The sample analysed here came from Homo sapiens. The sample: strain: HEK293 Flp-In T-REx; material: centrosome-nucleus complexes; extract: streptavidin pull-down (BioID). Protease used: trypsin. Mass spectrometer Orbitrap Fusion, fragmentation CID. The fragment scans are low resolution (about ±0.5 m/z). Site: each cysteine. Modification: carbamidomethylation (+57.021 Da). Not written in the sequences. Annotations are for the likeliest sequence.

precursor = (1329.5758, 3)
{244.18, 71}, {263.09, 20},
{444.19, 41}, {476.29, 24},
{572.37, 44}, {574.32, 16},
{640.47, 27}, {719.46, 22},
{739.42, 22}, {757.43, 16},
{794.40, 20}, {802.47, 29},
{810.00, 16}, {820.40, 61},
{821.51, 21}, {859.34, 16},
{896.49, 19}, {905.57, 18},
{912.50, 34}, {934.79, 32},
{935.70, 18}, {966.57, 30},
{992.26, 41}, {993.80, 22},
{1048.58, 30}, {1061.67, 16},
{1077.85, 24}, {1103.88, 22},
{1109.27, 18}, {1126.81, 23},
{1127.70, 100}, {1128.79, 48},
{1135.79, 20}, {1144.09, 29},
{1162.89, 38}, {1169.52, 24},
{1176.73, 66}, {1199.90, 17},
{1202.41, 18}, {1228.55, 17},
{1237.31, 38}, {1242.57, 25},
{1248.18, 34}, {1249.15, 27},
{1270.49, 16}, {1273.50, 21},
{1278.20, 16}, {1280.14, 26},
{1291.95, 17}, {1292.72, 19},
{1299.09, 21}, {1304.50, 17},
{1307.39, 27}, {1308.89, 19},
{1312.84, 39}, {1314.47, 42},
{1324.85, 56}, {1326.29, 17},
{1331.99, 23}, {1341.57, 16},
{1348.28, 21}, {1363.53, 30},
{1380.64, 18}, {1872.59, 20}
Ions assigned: 244.18 (y2+) | 263.09 (b2+) | 444.19 (y4+) | 572.37 (y5+) | 719.46 (y6+) | 802.47 (y7-H2O+) | 820.40 (y7+) | 821.51 (y7+ M+1) | 966.57 (b8+) | 1048.58 (y9+) | 1126.81 (y20++ or b20++) | 1162.89 (y10+) | 1242.57 (y33+++) | 1248.18 (b22++) | 1273.50 (b11-H2O+ or y11-H2O+) | 1872.59 (b33++)
Top hit: YVESDDEKPLDDETVNEDASNENSENDITM(ox)QSLPK (good)
PTMs: oxidation on M30; Molecular formula: C162H252N42O73S; Bond coverage: 10 of 34; From protein: Transcriptional regulator ATRX (ATRX, P46100); Organism: Homo sapiens; Neutral mass: 3985.706 Da; Residues whose order the peaks leave open: Y1-V2, E3-K8, P9-E22, N23-E25, D27-I28, S32-L33, P34-K35